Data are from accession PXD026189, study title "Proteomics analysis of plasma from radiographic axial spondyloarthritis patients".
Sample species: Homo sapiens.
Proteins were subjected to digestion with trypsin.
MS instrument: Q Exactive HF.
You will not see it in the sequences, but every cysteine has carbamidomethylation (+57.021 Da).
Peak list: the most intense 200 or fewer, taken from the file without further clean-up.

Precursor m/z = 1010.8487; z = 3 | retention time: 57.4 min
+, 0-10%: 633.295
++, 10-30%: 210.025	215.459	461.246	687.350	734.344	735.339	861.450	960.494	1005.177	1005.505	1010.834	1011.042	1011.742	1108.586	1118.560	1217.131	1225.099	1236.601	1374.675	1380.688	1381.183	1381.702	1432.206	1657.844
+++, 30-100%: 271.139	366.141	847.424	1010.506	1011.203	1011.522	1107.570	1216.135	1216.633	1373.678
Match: NGVAQ(+0.98)EPVHLDSPAIKHQ(+0.98)FLLTGDTQGR
Posterior probability: 75%
Other possibilities: NGVAQEPVHLDSPAIKHQ(+0.98)FLLTGDTQGR as its M+1 isotope (10%)
A deamidated peptide is hard to tell from a heavier isotope of the unmodified one.
Protein match: Alpha-1B-glycoprotein (A1BG, P04217)
Residues: 63-90
Organism: Homo sapiens
Peak labels for the leading candidate: y4 = 461.246, y6 = 633.295, y7 = 734.344, y8 = 847.424, y9 = 960.494, y10 = 1107.570, y11 = 1236.601, y12 = 1373.678, y12(2+) = 687.350, y22(2+) = 1216.135, y25(2+) = 1380.688, b3 = 271.139, b16 = 1657.844, p-NH3(3+) = 1005.177, p-NH3(3+)+i = 1005.505, y22(2+)+i = 1216.633, y22(2+)+2i = 1217.131, y12+i = 1374.675, y25(2+)+i = 1381.183